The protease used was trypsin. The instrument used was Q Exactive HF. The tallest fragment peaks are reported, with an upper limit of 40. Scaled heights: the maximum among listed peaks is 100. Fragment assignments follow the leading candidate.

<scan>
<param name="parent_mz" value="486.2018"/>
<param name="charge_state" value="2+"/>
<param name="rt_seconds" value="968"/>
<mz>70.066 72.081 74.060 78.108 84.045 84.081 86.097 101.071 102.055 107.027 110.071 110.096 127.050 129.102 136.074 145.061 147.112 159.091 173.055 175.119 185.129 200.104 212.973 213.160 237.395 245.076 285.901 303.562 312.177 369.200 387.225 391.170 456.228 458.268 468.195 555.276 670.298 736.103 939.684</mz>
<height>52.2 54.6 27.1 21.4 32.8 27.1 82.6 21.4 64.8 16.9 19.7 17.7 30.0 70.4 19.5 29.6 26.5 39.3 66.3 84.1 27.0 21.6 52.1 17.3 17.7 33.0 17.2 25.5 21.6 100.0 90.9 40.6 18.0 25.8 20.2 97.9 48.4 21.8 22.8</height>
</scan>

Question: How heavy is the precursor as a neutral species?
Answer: With 1.00728 as the proton mass, (m/z − 1.00728) × 2 = 970.389 Da.

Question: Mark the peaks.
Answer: 369.200 = y3; 555.276 = y4; 175.119 = y1; 173.055 = b2; 102.055 = immonium E; 670.298 = y5; 391.170 = y6-H2O++; 159.091 = immonium W; 84.045 = immonium E-H2O; 145.061 = a2; 312.177 = y2; 110.071 = immonium H

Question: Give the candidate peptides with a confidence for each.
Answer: GDEDWGHR
Match confidence: 99%

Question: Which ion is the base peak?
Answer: Peak m/z 369.200 -> y3: the last 3 residues (GHR), charge 1+.

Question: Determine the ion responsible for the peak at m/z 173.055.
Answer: The ion b2 accounts for m/z 173.055: the first 2 residues (GD), charge 1+.